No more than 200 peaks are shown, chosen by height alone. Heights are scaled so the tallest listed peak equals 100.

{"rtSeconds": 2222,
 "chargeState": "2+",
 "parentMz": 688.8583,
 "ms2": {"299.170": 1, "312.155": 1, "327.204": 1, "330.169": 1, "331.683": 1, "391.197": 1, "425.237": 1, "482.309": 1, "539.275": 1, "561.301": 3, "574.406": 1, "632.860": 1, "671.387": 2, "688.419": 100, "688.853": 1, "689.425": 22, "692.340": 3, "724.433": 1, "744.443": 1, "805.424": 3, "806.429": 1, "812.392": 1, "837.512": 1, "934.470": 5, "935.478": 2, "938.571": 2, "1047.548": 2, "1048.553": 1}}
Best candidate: ESLLELMGISER
Probability correct: 99%
Chemical formula: C58H101N15O21S | Precursor error: +0.2 ppm | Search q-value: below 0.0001 | Taxon: Myxococcus xanthus
Fragment annotation: 934.470 y8; 805.424 y7; 692.340 y6; 561.301 y5; 1047.548 y9; 935.478 y8 13C; 312.155 b3-H2O; 806.429 y7 13C; 330.169 b3; 391.197 y3; 425.237 b4-H2O; 1048.553 y9 13C

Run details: The sample was taken from Myxococcus xanthus DK 1622. Cells grown exponentially in 1% CTT broth; whole-cell SLS lysis, trypsin digest and DIA, or biotin labelling, streptavidin pull-down and on-bead digest with DDA; nanoLC C18, Orbitrap Exploris 480, HCD. Protease for the digest: trypsin. Run on Orbitrap Exploris 480, fragmented with HCD.